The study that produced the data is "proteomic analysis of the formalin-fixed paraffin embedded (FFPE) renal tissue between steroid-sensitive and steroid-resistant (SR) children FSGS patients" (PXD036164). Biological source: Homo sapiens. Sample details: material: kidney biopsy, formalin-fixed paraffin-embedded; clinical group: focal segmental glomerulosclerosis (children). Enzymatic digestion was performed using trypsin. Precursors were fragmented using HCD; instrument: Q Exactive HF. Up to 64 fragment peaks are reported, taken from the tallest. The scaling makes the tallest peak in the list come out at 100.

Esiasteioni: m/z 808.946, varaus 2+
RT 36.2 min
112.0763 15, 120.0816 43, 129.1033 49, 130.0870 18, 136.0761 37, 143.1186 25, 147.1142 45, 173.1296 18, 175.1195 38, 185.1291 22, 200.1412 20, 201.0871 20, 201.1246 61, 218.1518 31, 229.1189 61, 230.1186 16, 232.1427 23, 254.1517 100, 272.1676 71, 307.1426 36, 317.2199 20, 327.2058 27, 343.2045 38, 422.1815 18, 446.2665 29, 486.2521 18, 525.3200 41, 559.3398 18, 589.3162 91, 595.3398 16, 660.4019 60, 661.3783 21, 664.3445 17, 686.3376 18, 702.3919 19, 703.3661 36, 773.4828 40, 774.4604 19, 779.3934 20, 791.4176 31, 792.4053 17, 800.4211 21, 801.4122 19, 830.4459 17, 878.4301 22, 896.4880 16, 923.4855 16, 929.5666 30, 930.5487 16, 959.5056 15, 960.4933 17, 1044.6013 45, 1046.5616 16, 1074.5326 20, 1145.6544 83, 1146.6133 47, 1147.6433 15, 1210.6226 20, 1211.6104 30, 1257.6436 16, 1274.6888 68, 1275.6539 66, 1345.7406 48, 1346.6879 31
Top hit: ASLAETDK[Formyl]ITLEVAK
Probability: 0.90
Close rivals: -
Mods: formylation on K8 | Chemical formula: C70H121N17O26 | Calculated mass: 1615.8669 Da | Intensity explained: 44% | Bond coverage: 12 of 14 | Protein: V-type proton ATPase catalytic subunit A (ATP6V1A, P38606) | Position in protein: 499-513 | Species: Homo sapiens | Residues the ladder does not order: A1-L3
Peak labels: y1 at 147.1142; y2 at 218.1518; y3 at 317.2199; y4 at 446.2665; y5 at 559.3398; y6 at 660.4019; y7 at 773.4828; y8 at 929.5666; y9 at 1044.6013; y10 at 1145.6544; y11 at 1274.6888; y12 at 1345.7406; b3 at 272.1676; b4 at 343.2045; y1-H2O at 129.1033; y1-NH3 at 130.0870; y2-H2O at 200.1412; y2-NH3 at 201.1246; y11-NH3 at 1257.6436; b3-H2O at 254.1517; precursor-NH3++ at 800.4211